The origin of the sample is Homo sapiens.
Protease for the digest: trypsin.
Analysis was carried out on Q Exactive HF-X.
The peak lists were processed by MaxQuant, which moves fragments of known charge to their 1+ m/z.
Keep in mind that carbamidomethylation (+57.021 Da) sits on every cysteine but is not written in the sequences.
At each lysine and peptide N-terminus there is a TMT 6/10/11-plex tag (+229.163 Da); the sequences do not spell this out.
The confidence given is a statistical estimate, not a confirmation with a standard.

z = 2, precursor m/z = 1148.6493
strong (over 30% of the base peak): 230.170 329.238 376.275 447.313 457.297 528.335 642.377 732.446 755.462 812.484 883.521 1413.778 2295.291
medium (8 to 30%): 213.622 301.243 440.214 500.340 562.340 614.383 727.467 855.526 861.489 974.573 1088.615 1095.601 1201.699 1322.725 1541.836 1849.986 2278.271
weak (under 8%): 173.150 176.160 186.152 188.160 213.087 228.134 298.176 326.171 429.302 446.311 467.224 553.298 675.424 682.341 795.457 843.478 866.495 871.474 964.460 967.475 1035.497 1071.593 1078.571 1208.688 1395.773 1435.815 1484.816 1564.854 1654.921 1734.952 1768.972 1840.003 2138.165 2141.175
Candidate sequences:
1) VQANLGAPDINIEGLDAK (99%)
Monoisotopic mass: 2295.2840 Da
Error: +0.0 ppm
Share of listed intensity explained: 87%
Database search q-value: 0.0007
Protein's organism: Homo sapiens
Order not fixed by the main ion series: P8-D9
Peak annotations:
213.09 → internal PD
228.13 → internal NL
230.17 → cleaved tag
301.24 → a1
326.17 → internal PDI
329.24 → b1
376.28 → y1
429.30 → a2
440.21 → internal PDIN
447.31 → y2
457.30 → b2
500.34 → a3
528.34 → b3
553.30 → internal PDINI
562.34 → y3
614.38 → a4
642.38 → b4
675.42 → y4
682.34 → internal PDINIE
727.47 → a5
732.45 → y5
755.46 → b5
795.46 → b6-NH3
812.48 → b6
843.48 → y6-H2O
855.53 → a7
861.49 → y6
866.50 → b7-NH3
883.52 → b7
974.57 → y7
1071.59 → y8-NH3
1078.57 → b9-NH3
1088.62 → y8
1095.60 → b9
1201.70 → y9
1208.69 → b10
1322.73 → b11
1395.77 → y11-H2O
1413.78 → y11
1435.82 → b12
1484.82 → y12
1541.84 → y13
1564.85 → b13
1654.92 → y14
1734.95 → b15
1768.97 → y15
1840.00 → y16
1849.99 → b16